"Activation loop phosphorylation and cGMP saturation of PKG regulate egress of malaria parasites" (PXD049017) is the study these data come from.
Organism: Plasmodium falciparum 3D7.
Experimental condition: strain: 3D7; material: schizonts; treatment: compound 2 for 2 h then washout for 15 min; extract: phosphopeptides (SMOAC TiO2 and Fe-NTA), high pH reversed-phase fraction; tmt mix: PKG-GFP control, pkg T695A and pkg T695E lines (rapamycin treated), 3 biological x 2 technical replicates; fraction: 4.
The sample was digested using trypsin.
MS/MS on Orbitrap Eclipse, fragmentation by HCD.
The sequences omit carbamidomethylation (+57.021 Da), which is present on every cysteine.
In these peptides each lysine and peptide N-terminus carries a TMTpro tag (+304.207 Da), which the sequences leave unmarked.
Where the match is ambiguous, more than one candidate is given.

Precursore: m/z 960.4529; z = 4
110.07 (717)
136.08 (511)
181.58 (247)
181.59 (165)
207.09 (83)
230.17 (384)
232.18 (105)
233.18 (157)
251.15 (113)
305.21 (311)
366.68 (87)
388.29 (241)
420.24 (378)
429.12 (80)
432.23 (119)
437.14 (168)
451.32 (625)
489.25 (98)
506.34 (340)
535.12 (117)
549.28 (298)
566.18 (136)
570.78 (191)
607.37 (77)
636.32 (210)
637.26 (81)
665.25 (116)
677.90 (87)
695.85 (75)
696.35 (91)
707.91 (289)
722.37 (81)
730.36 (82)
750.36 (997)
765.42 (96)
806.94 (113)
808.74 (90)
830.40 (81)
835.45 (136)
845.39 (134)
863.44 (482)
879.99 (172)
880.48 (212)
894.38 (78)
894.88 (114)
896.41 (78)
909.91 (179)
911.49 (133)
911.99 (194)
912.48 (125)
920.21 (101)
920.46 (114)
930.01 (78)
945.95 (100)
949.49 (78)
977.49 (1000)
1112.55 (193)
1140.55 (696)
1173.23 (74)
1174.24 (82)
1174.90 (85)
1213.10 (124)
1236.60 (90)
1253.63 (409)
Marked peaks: imm H at 110.07, imm Y at 136.08, int(LH) at 251.15, cleaved tag at 305.21, b1 at 420.24, y1 at 451.32, y3++ at 506.34, int(HS(+79.97)DD) at 535.12, b2 at 549.28, y5++ at 607.37, b3 at 636.32, b9++ at 695.85, b9++ M+1 at 696.35, y7++ at 707.91, a4 at 722.37, b10-H3PO4++ at 730.36, b4 at 750.36, y8++ at 765.42, a5 at 835.45, b12-H3PO4++ at 845.39, b5 at 863.44, y10-CH4SO++ at 880.48, b12++ at 894.38, b12++ M+1 at 894.88, b13-H3PO4++ at 909.91, y10++ at 912.48, a6 at 949.49, b6 at 977.49, a7 at 1112.55, b7 at 1140.55, b8-NH3 at 1236.60, b8 at 1253.63
Peptide call: DESNLNYLHS(+79.97)DDEVFM(+15.99)DNSSDQKK
Reliability: near certain
PTMs: phosphorylation on S10 and oxidation on M16
Formula: C141[13C]21H252N35[15N]6O61PS
Theoretical neutral mass: 3837.7862 Da
Intensity explained: 69%
Backbone bonds with an ion: 16 of 23
Protein match: PH domain-containing protein (PF3D7_1141300, Q8IHV2)
Protein positions: 217-240
Taxon: Plasmodium falciparum
Observed mass: 3837.782 Da
Order not fixed by the main ion series: S10-D12, E13-V14, F15-M16, N18-S19, S20-D21, Q22-K23